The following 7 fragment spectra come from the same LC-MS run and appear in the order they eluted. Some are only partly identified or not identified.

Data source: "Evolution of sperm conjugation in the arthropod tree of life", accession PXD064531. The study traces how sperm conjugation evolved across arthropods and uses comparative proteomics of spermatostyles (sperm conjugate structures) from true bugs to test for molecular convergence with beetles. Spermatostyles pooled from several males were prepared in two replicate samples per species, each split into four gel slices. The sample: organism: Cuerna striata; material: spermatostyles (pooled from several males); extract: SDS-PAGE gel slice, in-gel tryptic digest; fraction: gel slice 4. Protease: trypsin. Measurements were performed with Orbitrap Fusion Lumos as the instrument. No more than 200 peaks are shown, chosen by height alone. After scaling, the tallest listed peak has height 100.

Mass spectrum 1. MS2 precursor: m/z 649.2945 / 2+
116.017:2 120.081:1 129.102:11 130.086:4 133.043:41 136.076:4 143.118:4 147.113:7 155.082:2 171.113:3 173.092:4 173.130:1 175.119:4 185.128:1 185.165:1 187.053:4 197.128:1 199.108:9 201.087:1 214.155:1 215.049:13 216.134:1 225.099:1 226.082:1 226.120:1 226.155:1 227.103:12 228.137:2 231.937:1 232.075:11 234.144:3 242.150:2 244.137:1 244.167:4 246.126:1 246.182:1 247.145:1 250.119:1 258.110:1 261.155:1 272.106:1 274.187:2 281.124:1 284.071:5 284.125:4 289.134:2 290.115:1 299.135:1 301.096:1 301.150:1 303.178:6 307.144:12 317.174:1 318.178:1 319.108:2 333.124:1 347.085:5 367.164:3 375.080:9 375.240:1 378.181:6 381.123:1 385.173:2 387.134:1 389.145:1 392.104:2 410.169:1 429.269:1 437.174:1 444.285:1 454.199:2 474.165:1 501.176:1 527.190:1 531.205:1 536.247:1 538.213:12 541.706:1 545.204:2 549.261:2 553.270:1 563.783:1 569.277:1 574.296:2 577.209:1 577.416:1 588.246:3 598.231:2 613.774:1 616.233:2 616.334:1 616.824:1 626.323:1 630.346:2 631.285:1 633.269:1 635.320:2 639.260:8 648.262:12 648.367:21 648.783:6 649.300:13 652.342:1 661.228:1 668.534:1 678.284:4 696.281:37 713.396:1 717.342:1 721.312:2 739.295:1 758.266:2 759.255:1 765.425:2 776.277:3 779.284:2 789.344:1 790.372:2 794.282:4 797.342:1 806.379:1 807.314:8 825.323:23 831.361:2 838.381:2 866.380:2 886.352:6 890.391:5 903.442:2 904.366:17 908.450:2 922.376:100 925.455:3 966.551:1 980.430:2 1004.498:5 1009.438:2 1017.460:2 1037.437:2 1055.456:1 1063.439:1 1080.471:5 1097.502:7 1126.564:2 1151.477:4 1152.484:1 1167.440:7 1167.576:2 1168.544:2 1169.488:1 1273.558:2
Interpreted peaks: -
Putative peptide: no confident match

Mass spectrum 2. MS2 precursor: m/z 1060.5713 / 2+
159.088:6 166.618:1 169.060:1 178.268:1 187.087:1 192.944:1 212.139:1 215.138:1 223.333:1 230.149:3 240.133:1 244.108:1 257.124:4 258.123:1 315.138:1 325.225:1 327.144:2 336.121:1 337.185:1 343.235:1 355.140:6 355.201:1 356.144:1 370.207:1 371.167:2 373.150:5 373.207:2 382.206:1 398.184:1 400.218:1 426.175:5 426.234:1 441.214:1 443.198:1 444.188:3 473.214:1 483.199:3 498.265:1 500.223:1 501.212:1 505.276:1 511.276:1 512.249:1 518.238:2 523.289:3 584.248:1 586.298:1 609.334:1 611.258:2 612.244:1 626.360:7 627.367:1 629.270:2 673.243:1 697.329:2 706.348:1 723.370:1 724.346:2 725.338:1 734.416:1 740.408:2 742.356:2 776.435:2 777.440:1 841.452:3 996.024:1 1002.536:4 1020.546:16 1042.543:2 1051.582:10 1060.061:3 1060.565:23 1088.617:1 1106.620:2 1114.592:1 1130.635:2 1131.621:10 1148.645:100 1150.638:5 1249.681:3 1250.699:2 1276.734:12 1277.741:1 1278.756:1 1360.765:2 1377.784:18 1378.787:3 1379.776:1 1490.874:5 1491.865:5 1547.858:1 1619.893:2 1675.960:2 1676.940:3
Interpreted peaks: 373.207 y3 +PEK, 626.360 y5 +PR, 740.408 y6 +N, 841.452 y7 +T, 1051.582 y9 +PI, 1148.645 y10 +P, 1276.734 y11 +K, 1377.784 y12 +T, 1490.874 y13 +L, 1675.960 y15 +GQ, 373.150 b3 +EGW, 444.188 b4 +A, 501.212 b5 +G, 629.270 b6 +Q, 742.356 b7 +L, 355.201 y3-H2O, 609.334 y5-NH3, 723.370 y6-NH3, 1130.635 y10-H2O, 1131.621 y10-NH3, 1360.765 y12-NH3, 169.060 b2-H2O, 355.140 b3-H2O, 426.175 b4-H2O, 483.199 b5-H2O, 611.258 b6-H2O, 612.244 b6-NH3, 724.346 b7-H2O, 725.338 b7-NH3, 473.214 a5, 212.139 internal TK-H2O, 215.138 internal LT, 230.149 internal TK, 244.108 internal GW, 257.124 internal AGQ, 258.123 internal WA, 325.225 internal LTK-H2O, 343.235 internal LTK, 370.207 internal AGQL, 400.218 internal GQLT, 426.234 internal PITN, 523.289 internal PPITN, 356.144 b3-H2O+i, 627.367 y5+i, 1277.741 y11+i, 1378.787 y12+i, 1491.865 y13+i
Putative peptide: EGWAGQLTKPPITNPRPEK as its M+1 isotope
Confidence: very strong, 99%
Other possibilities: n/a
PTMs: none
Elemental formula: C95H151N27O28
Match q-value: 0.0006

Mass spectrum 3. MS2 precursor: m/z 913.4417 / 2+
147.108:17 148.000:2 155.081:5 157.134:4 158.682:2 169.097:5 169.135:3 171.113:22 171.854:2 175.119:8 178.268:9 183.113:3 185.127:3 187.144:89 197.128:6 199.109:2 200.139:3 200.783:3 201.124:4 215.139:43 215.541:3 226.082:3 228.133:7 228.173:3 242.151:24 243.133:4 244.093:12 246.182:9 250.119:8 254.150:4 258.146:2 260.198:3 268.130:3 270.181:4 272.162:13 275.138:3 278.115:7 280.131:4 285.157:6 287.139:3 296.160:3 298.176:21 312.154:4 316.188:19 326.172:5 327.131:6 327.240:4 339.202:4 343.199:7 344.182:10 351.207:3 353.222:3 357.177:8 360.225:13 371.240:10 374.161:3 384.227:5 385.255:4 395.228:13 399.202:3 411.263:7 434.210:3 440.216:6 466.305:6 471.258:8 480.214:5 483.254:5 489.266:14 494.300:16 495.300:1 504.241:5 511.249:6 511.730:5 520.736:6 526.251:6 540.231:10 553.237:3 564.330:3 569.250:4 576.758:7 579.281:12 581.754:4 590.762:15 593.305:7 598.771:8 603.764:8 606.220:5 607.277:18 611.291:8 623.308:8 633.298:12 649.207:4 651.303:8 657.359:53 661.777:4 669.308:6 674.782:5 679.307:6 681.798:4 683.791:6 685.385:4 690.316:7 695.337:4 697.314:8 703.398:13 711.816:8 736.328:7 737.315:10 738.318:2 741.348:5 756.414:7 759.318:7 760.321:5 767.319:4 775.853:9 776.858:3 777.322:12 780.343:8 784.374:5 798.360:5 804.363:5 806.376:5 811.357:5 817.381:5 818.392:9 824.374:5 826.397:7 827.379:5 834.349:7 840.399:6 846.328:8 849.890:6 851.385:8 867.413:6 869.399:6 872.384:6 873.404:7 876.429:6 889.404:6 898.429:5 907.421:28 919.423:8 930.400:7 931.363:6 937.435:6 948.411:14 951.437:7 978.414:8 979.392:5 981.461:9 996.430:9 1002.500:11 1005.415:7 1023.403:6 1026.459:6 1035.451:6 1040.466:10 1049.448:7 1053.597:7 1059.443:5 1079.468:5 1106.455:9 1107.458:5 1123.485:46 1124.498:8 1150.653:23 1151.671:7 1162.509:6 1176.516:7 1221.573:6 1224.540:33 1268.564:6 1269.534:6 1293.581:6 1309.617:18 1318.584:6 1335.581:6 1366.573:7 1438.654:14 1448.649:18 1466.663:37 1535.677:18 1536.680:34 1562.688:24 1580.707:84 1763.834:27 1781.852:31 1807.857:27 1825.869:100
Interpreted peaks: 246.182 y2 +VK, 360.225 y3 +N, 489.266 y4 +E, 703.398 y6 +TI, 1002.500 y9 +PSD, 806.376 y14^2, 215.139 b2 +TI, 316.188 b3 +T, 695.337 b6 +LE[+37.9469]V, 824.374 b7 +E, 1123.485 b10 +PSD, 1224.540 b11 +T, 1466.663 b13 +IE, 1580.707 b14 +N, 228.173 y2-H2O, 343.199 y3-NH3, 471.258 y4-H2O, 685.385 y6-H2O, 197.128 b2-H2O, 298.176 b3-H2O, 411.263 b4-H2O, 1448.649 b13-H2O, 1562.688 b14-H2O, 187.144 a2, 1825.869 precursor, 326.172 internal VEP, 344.182 internal TIE, 357.177 internal IEN, 1124.498 b10+i
Putative peptide: TITLEVEPSDTIENVK and a calcium ion in place of two protons (+37.947 Da), position not fixed by the fragments
Confidence: strong, 90%
Other possibilities: n/a

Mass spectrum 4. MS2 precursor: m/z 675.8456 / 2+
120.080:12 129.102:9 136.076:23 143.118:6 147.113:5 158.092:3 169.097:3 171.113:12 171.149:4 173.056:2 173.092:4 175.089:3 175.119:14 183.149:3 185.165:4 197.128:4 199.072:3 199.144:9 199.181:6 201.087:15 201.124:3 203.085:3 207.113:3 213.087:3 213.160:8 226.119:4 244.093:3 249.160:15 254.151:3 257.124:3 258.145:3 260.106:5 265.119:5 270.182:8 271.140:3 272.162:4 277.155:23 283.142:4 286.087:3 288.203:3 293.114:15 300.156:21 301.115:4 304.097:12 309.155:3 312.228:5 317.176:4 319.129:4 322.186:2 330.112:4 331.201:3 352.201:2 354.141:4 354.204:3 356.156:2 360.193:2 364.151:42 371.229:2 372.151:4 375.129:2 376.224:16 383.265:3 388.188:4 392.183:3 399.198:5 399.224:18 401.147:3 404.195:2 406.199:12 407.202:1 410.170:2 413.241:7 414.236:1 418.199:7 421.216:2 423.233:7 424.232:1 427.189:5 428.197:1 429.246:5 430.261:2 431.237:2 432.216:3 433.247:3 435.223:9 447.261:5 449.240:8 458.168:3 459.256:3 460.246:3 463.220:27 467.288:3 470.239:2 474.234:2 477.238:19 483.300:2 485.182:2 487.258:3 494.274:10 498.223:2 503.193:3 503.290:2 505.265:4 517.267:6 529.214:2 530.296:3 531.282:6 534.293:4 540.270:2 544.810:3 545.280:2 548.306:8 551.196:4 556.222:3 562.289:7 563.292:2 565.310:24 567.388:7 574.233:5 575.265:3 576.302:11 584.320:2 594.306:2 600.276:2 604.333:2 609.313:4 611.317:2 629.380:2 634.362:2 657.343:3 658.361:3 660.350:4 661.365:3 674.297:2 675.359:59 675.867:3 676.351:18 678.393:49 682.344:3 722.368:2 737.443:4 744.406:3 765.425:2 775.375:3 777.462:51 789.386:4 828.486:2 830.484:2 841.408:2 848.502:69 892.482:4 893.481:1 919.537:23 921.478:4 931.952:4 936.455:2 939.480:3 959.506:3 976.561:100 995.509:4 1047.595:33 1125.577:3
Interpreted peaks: -
Putative peptide: no confident match

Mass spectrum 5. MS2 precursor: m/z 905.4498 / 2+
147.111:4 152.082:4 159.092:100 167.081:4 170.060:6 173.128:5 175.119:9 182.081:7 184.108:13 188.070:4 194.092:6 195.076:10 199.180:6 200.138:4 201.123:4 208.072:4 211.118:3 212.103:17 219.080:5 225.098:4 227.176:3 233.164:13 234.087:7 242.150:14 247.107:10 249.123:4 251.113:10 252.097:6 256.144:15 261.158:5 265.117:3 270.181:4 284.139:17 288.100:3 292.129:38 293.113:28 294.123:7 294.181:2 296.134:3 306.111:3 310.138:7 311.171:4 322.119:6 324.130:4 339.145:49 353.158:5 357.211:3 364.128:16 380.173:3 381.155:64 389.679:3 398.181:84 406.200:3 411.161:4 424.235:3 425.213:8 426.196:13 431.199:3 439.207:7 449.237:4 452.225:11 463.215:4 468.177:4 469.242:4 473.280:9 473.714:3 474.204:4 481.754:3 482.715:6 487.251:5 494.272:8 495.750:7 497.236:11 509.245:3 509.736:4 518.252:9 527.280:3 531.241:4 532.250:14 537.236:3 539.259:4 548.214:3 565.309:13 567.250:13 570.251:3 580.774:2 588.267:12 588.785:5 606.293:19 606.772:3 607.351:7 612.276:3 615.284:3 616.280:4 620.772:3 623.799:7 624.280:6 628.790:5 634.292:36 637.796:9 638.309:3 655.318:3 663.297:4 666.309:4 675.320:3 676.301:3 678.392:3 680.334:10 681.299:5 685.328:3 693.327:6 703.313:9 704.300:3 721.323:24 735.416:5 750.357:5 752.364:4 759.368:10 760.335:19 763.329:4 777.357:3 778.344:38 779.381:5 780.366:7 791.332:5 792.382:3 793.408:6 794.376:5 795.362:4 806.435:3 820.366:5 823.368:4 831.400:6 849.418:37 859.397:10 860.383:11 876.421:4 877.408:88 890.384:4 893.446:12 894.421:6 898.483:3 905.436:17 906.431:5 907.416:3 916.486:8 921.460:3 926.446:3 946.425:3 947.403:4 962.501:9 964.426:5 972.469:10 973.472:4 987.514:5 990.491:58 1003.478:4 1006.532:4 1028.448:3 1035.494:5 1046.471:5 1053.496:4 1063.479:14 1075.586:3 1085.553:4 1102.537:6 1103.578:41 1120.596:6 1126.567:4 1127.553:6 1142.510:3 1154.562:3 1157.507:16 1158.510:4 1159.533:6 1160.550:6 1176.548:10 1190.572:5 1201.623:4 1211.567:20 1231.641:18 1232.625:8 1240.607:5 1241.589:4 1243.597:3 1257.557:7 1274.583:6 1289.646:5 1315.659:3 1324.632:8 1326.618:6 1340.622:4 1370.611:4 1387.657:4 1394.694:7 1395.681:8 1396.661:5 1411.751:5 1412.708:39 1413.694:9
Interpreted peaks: 182.081 y1 +Y, 310.138 y2 +Q, 916.486 y8, 987.514 y9 +A, 494.272 y9^2, 1102.537 y10 +D, 1201.623 y11 +V, 1315.659 y12 +N, 1412.708 y13 +P, 212.103 b2 +NP, 398.181 b3 +W, 823.368 b7, 894.421 b8 +A, 588.267 b11^2 +HSG, 1274.583 b12 +V, 637.796 b12^2, 1387.657 b13 +L, 292.129 y2-H2O, 293.113 y2-NH3, 406.200 y3-NH3, 898.483 y8-H2O, 1394.694 y13-H2O, 1395.681 y13-NH3, 194.092 b2-H2O, 195.076 b2-NH3, 380.173 b3-H2O, 381.155 b3-NH3, 1157.507 b11-H2O, 1257.557 b12-NH3, 628.790 b12-H2O^2, 685.328 b13-H2O^2, 184.108 a2, 270.181 internal GVL, 296.134 internal AHS, 311.171 internal PNV, 324.130 internal DAH, 353.158 internal AHSG, 357.211 internal SGVL, 411.161 internal DAHS, 426.196 internal PNVD, 497.236 internal PNVDA, 634.292 internal PNVDAH, 159.092 Imm-W, 1158.510 b11-H2O+i
Putative peptide: NPWPNVDAHSGVLLQY
Confidence: very strong, 99%
Other possibilities: n/a
PTMs: none
Elemental formula: C83H120N22O24
Mass error: +0.3 ppm
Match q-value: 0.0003

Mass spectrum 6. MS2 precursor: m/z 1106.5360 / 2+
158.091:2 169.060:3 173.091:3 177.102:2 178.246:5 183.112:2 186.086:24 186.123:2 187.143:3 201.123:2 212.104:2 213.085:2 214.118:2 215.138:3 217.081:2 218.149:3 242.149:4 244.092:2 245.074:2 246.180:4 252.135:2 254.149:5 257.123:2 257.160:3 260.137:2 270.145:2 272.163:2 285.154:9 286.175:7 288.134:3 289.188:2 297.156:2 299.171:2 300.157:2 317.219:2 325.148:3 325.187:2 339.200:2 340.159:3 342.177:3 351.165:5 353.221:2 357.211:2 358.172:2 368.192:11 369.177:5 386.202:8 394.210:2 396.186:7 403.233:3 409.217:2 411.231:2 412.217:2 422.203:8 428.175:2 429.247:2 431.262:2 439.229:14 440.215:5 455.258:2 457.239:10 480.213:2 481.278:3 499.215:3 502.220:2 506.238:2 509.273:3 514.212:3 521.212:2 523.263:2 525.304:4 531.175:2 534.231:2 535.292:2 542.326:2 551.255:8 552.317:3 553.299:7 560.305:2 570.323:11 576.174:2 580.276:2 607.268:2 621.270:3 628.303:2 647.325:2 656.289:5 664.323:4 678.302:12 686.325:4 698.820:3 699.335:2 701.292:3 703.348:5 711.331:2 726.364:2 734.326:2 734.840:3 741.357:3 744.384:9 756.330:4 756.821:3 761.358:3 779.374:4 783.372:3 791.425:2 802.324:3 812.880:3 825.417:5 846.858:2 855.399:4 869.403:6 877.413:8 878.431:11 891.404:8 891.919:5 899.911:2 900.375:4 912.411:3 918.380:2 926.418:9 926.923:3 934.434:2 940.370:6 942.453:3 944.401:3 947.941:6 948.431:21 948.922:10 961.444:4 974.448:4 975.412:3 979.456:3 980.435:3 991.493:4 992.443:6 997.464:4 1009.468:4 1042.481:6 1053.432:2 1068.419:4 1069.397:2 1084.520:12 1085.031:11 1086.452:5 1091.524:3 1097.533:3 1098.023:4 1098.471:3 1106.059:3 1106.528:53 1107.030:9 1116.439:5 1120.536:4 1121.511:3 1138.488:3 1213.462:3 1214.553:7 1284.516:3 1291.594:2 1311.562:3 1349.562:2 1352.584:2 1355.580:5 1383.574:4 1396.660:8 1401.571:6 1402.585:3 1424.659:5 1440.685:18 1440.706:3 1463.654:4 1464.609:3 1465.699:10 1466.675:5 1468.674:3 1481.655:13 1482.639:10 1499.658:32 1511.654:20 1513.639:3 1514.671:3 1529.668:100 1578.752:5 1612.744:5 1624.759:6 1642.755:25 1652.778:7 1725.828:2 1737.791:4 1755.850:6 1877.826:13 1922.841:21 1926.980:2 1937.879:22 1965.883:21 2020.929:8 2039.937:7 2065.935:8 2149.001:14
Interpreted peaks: 246.180 y2 +VK, 317.219 y3 +A, 431.262 y4 +N, 560.305 y5 +E, 647.325 y6 +S, 744.384 y7 +P, 1138.488 y10 +E[+37.9469]NL, 1529.668 y13 +PMY, 1642.755 y14 +L, 1755.850 y15 +L, 878.431 y15^2, 186.086 b2 +AN, 285.154 b3 +V, 386.202 b4 +T, 457.239 b5 +A, 570.323 b6 +L, 1355.580 b12, 1468.674 b13 +L, 1652.778 b15 +PS, 2065.935 b19, 726.364 y7-H2O, 1284.516 y11-NH3, 1511.654 y13-H2O, 756.330 y13-H2O^2, 756.821 y13-NH3^2, 1624.759 y14-H2O, 812.880 y14-H2O^2, 1737.791 y15-H2O, 869.403 y15-H2O^2, 169.060 b2-NH3, 368.192 b4-H2O, 369.177 b4-NH3, 439.229 b5-H2O, 440.215 b5-NH3, 552.317 b6-H2O, 553.299 b6-NH3, 1877.826 b17-H2O, 158.091 a2, 257.160 a3, 429.247 a5, 542.326 a6, 1440.685 a13, 1097.533 precursor-H2O^2, 1106.528 precursor^2, 173.091 internal TA, 183.112 internal VT-H2O, 186.123 internal NV-CO, 201.123 internal VT, 214.118 internal NV, 217.081 internal SE, 244.092 internal EN, 286.175 internal TAL, 325.187 internal NLP, 412.217 internal NLPS, 428.175 internal PSEN, 499.215 internal PSENA, 1107.030 precursor^2+i
Putative peptide: ANVTALLPMYENLPSENAVK with a calcium ion in place of two protons (+37.947 Da); the site is not settled
Confidence: strong, 90%
Other possibilities: n/a

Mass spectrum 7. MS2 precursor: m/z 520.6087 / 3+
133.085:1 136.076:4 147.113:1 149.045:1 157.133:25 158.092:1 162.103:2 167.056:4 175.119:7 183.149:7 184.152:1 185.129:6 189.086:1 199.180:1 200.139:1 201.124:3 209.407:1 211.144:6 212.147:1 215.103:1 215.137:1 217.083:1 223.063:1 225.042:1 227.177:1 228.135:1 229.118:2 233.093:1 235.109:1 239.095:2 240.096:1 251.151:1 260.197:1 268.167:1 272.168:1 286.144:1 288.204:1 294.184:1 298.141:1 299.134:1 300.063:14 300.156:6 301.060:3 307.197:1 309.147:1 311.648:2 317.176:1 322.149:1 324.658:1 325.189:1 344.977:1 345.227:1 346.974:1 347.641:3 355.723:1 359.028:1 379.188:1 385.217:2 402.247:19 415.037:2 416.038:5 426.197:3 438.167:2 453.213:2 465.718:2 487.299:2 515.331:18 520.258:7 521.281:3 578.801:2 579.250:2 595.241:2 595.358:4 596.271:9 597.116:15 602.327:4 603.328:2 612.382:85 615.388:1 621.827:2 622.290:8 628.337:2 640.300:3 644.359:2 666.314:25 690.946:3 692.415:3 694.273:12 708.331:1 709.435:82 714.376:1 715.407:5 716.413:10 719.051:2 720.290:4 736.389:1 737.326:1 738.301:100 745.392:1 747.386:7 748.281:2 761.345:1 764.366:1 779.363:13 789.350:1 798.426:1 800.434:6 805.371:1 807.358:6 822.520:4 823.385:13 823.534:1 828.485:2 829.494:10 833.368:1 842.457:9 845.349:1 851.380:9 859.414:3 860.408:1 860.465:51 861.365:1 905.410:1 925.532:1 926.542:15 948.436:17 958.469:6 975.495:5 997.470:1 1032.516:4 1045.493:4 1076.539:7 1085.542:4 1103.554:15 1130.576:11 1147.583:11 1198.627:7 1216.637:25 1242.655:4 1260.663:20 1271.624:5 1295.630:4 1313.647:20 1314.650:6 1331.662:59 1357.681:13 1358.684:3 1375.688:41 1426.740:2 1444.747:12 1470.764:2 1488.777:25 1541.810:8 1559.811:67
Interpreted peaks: 175.119 y1 +R, 288.204 y2 +I, 345.227 y3 +G, 402.247 y4 +G, 515.331 y5 +L, 612.382 y6 +P, 709.435 y7 +P, 822.520 y8 +L, 975.495 y9 +D[+37.9469], 1076.539 y10 +T, 1147.583 y11 +A, 1260.663 y12 +L, 1375.688 y13 +D, 1488.777 y14 +L, 185.129 b2 +AL, 300.156 b3 +D, 738.301 b7, 851.380 b8 +L, 948.436 b9 +P, 1045.493 b10 +P, 158.092 y1-NH3, 385.217 y4-NH3, 595.358 y6-NH3, 692.415 y7-NH3, 958.469 y9-NH3, 1242.655 y12-H2O, 621.827 y12-H2O^2, 1357.681 y13-H2O, 1470.764 y14-H2O, 720.290 b7-H2O, 833.368 b8-H2O, 157.133 a2, 823.385 a8, 1559.811 precursor, 183.149 internal LP-CO, 201.124 internal LD-CO, 211.144 internal LP, 228.135 internal LGG, 229.118 internal LD, 268.167 internal PLG, 325.189 internal PLGG, 184.152 internal LP-CO+i, 212.147 internal LP+i, 1358.684 y13-H2O+i
Putative peptide: ALDLATDLPPLGGIR with a calcium ion in place of two protons (+37.947 Da); the site is not settled
Confidence: strong, 90%
Other possibilities: n/a